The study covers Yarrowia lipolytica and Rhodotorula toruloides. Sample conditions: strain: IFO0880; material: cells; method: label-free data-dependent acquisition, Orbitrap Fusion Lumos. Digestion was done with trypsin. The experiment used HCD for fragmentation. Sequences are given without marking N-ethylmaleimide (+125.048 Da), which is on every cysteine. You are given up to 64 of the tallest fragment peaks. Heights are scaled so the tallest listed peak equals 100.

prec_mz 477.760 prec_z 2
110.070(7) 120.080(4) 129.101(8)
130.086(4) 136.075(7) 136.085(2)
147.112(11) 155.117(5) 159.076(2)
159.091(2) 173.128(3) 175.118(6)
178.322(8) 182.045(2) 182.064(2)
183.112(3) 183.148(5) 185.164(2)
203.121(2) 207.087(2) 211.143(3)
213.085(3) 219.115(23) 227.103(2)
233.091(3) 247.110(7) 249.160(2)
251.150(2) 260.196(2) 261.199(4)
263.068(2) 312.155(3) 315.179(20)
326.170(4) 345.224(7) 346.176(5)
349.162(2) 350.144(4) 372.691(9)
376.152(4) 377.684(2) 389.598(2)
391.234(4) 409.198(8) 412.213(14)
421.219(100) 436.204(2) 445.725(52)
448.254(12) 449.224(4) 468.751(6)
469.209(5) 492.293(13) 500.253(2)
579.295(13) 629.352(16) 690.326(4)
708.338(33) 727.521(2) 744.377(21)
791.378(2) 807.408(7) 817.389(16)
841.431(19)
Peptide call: LPDHFGIR
Confidence: secure, 99%
Modifications: none
Molecular formula: C44H67N13O11
Intensity explained: 47%
Bonds covered: 6 of 7
Specificity: one end was not made by the enzyme
Order not fixed by the main ion series: G6-I7
Annotated peaks: Imm-H (110.070); Imm-F (120.080); y1 (175.118); a2 (183.148); b2 (211.143); int. PD (213.085); y5^2 (315.179); b3 (326.170); y3 (345.224); int. PDH (350.144); y6^2 (372.691); y7-H2O^2 (412.213); y7^2 (421.219); prec-H2O^2 (468.751); y4 (492.293); y5 (629.352); y6 (744.377); y7 (841.431)